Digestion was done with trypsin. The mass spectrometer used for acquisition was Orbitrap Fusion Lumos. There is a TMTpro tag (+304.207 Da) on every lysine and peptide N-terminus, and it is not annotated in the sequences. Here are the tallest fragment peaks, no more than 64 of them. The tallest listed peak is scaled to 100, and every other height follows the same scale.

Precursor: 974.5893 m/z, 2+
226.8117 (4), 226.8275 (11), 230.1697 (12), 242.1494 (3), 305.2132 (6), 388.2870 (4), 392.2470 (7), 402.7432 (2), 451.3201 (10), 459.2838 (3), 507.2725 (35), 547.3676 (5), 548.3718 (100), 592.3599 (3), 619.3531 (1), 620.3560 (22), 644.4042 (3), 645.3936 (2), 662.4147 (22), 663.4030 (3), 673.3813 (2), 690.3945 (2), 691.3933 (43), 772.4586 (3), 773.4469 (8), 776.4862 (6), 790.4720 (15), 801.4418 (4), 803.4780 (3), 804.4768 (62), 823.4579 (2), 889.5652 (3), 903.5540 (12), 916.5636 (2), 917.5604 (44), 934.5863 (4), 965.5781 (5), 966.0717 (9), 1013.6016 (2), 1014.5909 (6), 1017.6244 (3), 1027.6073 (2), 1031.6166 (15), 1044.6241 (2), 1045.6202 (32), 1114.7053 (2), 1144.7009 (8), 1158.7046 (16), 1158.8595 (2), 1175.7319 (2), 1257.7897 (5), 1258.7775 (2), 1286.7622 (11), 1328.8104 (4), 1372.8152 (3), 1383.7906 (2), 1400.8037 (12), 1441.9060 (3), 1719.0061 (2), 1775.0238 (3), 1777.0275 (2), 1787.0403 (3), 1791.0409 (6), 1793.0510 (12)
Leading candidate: SDIALIQIQNPK
Confidence: firm, 99%
Runners-up: none found
Calculated mass: 1947.1650 Da
Backbone bonds with an ion: 11 of 11
Neutral mass: 1947.164 Da
Peak assignments:
* 451.3201 = y1
* 548.3718 = y2
* 662.4147 = y3
* 790.4720 = y4
* 903.5540 = y5
* 1031.6166 = y6
* 1144.7009 = y7
* 1257.7897 = y8
* 1328.8104 = y9
* 1441.9060 = y10
* 392.2470 = b1
* 507.2725 = b2
* 620.3560 = b3
* 691.3933 = b4
* 804.4768 = b5
* 917.5604 = b6
* 1045.6202 = b7
* 1158.7046 = b8
* 1286.7622 = b9
* 1400.8037 = b10
* 644.4042 = y3-H2O
* 645.3936 = y3-NH3
* 772.4586 = y4-H2O
* 773.4469 = y4-NH3
* 1014.5909 = y6-NH3
* 673.3813 = b4-H2O
* 1027.6073 = b7-H2O
* 1383.7906 = b10-NH3
* 592.3599 = a3
* 663.4030 = a4
* 776.4862 = a5
* 889.5652 = a6
* 1017.6244 = a7
* 1372.8152 = a10
* 965.5781 = precursor-H2O^2
* 966.0717 = precursor-NH3^2
* 242.1494 = int IQ
* 305.2132 = intact tag